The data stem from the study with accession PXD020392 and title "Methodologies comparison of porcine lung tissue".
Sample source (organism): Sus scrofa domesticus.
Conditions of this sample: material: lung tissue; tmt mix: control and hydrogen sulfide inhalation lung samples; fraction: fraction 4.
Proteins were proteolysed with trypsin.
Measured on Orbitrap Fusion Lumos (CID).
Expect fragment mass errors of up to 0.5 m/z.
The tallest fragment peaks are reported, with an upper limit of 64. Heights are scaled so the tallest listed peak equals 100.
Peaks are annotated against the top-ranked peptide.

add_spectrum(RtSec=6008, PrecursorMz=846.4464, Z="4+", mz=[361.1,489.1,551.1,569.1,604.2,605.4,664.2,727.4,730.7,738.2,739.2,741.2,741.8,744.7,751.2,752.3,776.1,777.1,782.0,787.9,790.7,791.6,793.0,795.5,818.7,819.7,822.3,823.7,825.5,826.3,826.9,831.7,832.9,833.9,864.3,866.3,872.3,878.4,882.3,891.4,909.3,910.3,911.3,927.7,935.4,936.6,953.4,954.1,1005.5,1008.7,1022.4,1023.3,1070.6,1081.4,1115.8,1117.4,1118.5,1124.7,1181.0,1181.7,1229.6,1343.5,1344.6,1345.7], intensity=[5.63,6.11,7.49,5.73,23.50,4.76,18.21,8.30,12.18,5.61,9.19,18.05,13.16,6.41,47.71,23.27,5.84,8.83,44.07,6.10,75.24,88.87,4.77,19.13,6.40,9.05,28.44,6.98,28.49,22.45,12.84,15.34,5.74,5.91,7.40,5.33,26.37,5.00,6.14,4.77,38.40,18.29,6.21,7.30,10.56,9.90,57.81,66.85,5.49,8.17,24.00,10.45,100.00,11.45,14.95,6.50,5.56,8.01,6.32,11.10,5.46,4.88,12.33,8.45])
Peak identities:
- 361.1: y2
- 489.1: y3
- 604.2: y4
- 605.4: y4 isotope
- 739.2: y13^2
- 741.2: b13^2
- 751.2: y5
- 752.3: y5 isotope
- 790.7: b14^2
- 822.3: y6
- 872.3: b8
- 891.4: y7-H2O
- 909.3: y7
- 910.3: y7 isotope
- 953.4: b17^2
- 1005.5: y8-NH3
- 1022.4: y8
- 1023.3: y8 isotope
- 1081.4: b20^2
- 1117.4: y9-H2O
- 1124.7: b21^2
- 1181.0: b22^2
- 1229.6: b11
- 1344.6: b12
- 1345.7: b12 isotope
Best candidate: (tmt)-AALAGGTTMIIDHVVPEPGTSLLSAFDQWR
Assignment confidence: high, 99%
Modified residues: a TMT 6/10/11-plex tag on the N-terminus
Molecular formula: C149[13C]4H241N38[15N]O45S
Monoisotopic mass: 3381.7594 Da
Precursor mass error: -0.9 ppm
Share of listed intensity explained: 43%
Backbone bonds with an ion: 15 of 29
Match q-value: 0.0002